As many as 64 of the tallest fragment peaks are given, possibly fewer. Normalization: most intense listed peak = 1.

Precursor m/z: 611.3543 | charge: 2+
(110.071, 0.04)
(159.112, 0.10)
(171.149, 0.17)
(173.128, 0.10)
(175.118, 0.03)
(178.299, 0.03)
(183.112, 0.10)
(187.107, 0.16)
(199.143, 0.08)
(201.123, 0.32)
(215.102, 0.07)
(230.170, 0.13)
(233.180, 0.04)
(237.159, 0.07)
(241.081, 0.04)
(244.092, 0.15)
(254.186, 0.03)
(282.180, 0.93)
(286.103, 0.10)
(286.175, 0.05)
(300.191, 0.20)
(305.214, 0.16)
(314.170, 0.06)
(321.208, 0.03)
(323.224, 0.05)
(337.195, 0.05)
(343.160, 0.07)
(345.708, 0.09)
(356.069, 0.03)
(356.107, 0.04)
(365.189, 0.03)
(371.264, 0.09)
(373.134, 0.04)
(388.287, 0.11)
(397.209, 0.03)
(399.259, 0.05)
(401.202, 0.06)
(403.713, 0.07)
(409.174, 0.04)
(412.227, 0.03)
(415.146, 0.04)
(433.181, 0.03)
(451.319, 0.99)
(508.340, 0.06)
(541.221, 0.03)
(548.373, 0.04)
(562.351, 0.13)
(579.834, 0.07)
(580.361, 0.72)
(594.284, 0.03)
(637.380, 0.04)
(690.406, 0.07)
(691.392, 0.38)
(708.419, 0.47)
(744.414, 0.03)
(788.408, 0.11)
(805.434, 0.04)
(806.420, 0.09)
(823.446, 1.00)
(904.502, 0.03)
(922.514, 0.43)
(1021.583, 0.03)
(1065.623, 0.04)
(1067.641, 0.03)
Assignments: 159.112 (internal SV-CO), 171.149 (internal VV-CO), 173.128 (a2), 183.112 (b2-H2O), 187.107 (internal SV), 199.143 (internal VV), 201.123 (b2), 215.102 (internal VD), 244.092 (internal DQ), 282.180 (b3-H2O), 286.175 (internal SVV), 300.191 (b3), 305.214 (whole tag), 314.170 (internal VVD), 343.160 (internal VDQ), 371.264 (a4), 373.134 (internal DQE), 399.259 (b4), 401.202 (internal SVVD), 403.713 (y4-NH3²⁺), 412.227 (y4²⁺), 451.319 (y1), 562.351 (y2-H2O), 580.361 (y2), 690.406 (y3-H2O), 691.392 (y3-NH3), 708.419 (y3), 805.434 (y4-H2O), 806.420 (y4-NH3), 823.446 (y4), 904.502 (y5-H2O), 922.514 (y5), 1021.583 (y6)
Peptide: LSVVDQEK[TMTpro]
Conf.: 0.99
Alternative assignments: none
Mods: a TMTpro tag on K8; Monoisotopic mass: 1220.6937 Da; Precursor mass error: +0.3 ppm; Intensity explained: 83%; Bonds covered: 6 of 7; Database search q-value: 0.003; Taxon: Mus musculus; Order not shown by the fragments: L1-S2

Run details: In terms of species, the sample is from Mus musculus. Conditions of this sample: strain: C57BL/6J; genotype: wild type; mixed in run: ages 6, 15, 24 and 30 months. Peptides were generated by digestion with trypsin. The peptides were measured on Orbitrap Fusion Lumos.